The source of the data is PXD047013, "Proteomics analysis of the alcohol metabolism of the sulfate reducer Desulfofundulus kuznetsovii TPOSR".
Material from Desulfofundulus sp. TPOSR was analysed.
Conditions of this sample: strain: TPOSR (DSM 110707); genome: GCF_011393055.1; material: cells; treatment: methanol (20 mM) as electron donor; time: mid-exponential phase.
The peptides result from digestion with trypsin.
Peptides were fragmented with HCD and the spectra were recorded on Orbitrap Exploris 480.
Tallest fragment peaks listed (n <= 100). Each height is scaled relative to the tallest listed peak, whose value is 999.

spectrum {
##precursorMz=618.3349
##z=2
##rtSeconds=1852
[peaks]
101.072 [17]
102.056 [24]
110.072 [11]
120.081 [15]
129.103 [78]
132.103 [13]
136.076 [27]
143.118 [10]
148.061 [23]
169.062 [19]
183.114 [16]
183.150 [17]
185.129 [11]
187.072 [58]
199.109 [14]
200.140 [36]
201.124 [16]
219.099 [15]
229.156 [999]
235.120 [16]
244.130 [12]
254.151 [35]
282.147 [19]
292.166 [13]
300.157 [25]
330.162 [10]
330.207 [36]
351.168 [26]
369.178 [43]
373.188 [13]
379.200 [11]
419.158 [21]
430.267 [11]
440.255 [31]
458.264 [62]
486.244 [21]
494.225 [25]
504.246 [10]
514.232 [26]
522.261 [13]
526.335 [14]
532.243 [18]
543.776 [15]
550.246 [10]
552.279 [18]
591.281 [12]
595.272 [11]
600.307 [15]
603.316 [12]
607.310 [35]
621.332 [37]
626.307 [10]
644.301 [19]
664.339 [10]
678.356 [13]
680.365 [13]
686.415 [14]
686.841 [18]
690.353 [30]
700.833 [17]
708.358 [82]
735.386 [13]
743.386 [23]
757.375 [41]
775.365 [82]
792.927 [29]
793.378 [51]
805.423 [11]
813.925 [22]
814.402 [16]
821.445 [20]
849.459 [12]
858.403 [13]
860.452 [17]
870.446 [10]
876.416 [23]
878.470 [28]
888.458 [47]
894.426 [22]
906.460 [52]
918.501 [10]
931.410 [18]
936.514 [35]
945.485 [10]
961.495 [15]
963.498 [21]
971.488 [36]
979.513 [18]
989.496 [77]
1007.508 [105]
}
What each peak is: 132.103 y1 +L, 229.156 y2 +P, 330.207 y3 +T, 686.415 y6 +KDI, 936.514 y8 +SY, 187.072 b2 +EG, 300.157 b3 +I, 550.246 b5 +SY, 678.356 b6 +K, 793.378 b7 +D, 906.460 b8 +I, 1007.508 b9 +T, 918.501 y8-H2O, 169.062 b2-H2O, 282.147 b3-H2O, 369.178 b4-H2O, 532.243 b5-H2O, 775.365 b7-H2O, 888.458 b8-H2O, 989.496 b9-H2O, 543.776 b10-H2O++, 102.056 a1, 522.261 a5, 878.470 a8, 979.513 a9, 183.114 IS-H2O internal, 199.109 TP internal, 201.124 IS internal, 244.130 KD internal, 292.166 YK internal, 379.200 SYK internal, 458.264 KDIT internal, 494.225 SYKD internal, 136.076 immonium Y
Call: EGISYKDITPL (0.99)
Mods: none
Elemental formula: C56H90N12O19
Theoretical neutral mass: 1234.6445 Da
Precursor mass error: +8.7 ppm
Explained intensity: 63%
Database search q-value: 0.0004
Observed mass: 1234.655 Da
Residues the ladder does not order: E1-G2, S4-Y5